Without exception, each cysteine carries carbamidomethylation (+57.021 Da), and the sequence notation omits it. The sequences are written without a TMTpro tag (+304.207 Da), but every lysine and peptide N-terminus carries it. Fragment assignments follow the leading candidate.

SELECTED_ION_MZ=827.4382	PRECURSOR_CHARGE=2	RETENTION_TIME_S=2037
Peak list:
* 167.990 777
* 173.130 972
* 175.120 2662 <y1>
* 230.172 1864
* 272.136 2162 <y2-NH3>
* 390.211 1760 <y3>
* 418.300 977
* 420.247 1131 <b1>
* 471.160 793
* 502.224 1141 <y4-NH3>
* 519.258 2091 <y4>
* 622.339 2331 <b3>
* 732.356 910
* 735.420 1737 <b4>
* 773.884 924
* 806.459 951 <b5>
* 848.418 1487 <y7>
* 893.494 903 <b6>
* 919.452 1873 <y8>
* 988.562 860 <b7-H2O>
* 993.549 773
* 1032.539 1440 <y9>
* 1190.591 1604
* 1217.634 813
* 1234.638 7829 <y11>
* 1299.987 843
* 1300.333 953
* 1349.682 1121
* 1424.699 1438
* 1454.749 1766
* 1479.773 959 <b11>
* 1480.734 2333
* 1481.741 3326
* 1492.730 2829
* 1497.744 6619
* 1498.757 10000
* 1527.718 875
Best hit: DTTIASLEETNR, 0.99
Calculated mass: 1652.8542 Da; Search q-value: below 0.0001; Source protein: Rho-associated protein kinase 2 (Rock2, P70336); Position in protein: 965-976; Neutral mass: 1652.862 Da; Order not fixed by the main ion series: L7-E8, T10-N11

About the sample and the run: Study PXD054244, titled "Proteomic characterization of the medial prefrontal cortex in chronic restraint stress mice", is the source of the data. This sample is of Mus musculus origin. Sample conditions: material: medial prefrontal cortex. Proteins were digested with trypsin. The spectra were recorded on Orbitrap Fusion Lumos.